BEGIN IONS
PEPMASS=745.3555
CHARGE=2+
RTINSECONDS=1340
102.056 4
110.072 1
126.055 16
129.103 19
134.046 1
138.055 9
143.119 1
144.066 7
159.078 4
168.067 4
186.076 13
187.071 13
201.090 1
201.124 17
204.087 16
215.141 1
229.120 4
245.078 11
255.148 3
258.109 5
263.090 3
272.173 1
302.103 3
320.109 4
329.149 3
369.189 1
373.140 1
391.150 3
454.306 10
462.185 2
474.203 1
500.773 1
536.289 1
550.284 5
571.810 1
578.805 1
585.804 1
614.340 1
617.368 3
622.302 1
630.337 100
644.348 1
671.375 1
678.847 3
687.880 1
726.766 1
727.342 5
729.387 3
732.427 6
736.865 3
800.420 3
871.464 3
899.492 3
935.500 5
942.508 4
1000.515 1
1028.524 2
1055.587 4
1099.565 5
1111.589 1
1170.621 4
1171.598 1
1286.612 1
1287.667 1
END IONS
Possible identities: {"DIKKEDGLEAAGED": "99%"}
Modified residues: none
Error: +1.4 ppm
Bond coverage: 9 of 13
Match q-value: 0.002
Source protein: Nucleolin-like (LOC108252678, A0A3Q0J2D4)
Protein positions: 199-212
Protein's organism: Diaphorina citri
Matched peaks:
134.046 y1 +D
263.090 y2 +E
320.109 y3 +G
391.150 y4 +A
462.185 y5 +A
229.120 b2 +DI
614.340 b5 +KKE
729.387 b6 +D
899.492 b8 +GL
1028.524 b9 +E
1099.565 b10 +A
550.284 b10²⁺
1170.621 b11 +A
585.804 b11²⁺
678.847 b13²⁺ +GE
245.078 y2-H2O
302.103 y3-H2O
373.140 y4-H2O
622.302 y12-H2O²⁺
201.124 a2
258.109 int. AGE
329.149 int. EAAG
102.056 immonium E

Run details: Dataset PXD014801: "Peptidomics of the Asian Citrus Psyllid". Sample species: Diaphorina citri. The study develops methods to extract endogenous peptides from the Asian citrus psyllid, the insect vector of the bacteria causing Huanglongbing, and describes its native peptidome with a focus on candidate neuropeptides. Phenol, chloroform/methanol and TCA/acetone extraction methods were compared. The peptides were not produced by a protease digestion step. Mass spectrometer: Orbitrap Fusion Lumos.